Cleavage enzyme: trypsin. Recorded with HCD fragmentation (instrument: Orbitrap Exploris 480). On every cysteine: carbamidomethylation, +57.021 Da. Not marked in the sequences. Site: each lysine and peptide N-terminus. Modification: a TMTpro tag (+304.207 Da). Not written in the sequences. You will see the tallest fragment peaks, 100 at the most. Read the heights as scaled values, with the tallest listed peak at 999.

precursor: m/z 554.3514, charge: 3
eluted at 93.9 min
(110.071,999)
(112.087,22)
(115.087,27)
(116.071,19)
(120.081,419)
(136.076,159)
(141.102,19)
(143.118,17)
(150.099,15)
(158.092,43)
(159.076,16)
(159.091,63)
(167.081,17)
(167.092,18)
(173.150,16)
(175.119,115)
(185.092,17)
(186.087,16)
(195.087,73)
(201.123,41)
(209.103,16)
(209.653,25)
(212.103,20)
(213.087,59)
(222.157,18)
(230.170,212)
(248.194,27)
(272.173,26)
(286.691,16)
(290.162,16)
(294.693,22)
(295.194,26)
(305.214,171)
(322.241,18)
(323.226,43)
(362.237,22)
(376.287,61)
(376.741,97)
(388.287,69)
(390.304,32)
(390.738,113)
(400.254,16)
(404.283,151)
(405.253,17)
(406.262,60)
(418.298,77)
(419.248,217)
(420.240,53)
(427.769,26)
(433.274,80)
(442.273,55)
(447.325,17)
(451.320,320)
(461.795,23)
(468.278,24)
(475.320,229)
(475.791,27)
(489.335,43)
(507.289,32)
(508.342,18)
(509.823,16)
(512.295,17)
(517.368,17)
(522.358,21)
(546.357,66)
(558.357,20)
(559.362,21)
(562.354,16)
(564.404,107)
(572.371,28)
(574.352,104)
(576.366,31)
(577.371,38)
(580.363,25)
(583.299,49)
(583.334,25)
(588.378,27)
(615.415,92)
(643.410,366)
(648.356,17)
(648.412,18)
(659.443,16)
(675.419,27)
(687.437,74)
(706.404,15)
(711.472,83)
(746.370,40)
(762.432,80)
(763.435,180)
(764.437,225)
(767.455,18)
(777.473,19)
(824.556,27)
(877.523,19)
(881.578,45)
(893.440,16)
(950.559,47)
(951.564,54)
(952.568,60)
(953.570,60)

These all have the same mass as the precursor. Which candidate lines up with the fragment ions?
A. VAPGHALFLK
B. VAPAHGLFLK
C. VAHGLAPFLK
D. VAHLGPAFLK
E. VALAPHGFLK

Answer B: VAPAHGLFLK.

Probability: 99%
Peak annotations:
ion	m/z
y1	451.320
y2	564.404
y3	711.472
y4	824.556
y5	881.578
y6²⁺	509.823
b1	404.283
b2	475.320
b3	572.371
b4	643.410
b5²⁺	390.738
b6²⁺	419.248
b7²⁺	475.791
a1	376.287
a2	447.325
a4	615.415
int(HG-CO)	167.092
int(HG)	195.087
int(AH)	209.103
imm(H)	110.071
imm(F)	120.081
intact tag	305.214